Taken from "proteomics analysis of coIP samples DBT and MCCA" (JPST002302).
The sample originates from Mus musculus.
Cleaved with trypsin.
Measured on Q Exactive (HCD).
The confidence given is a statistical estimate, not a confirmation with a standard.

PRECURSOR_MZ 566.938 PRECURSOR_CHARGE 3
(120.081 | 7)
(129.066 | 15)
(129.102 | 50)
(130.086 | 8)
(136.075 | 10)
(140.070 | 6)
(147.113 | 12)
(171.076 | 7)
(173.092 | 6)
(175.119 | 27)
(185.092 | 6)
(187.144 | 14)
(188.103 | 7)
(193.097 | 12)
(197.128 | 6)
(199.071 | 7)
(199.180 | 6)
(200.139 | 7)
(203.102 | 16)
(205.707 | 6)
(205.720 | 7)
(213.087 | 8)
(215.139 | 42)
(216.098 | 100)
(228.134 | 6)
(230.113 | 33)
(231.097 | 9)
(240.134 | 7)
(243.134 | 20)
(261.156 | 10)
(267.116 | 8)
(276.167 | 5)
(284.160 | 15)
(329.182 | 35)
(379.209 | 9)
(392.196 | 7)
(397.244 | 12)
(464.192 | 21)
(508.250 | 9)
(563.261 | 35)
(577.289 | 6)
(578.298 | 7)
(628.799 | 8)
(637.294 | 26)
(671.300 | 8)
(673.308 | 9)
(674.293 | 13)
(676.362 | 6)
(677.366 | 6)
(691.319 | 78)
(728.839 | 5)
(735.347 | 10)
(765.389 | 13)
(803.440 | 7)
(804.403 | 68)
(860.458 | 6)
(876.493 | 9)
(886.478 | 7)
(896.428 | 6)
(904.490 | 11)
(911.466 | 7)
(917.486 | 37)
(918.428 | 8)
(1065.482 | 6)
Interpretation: LEEAGGATSVQIEMNK + a sodium ion in place of a proton (+21.982 Da) (site open) [low, 40%]
Labelled peaks: y1-H2O = 129.102; y1-NH3 = 130.086; y1 = 147.113; a2 = 215.139; b2 = 243.134; y2 = 261.156; y3 = 392.196; y10-NH3 2+ = 563.261; y12 2+ = 628.799; y14 2+ = 728.839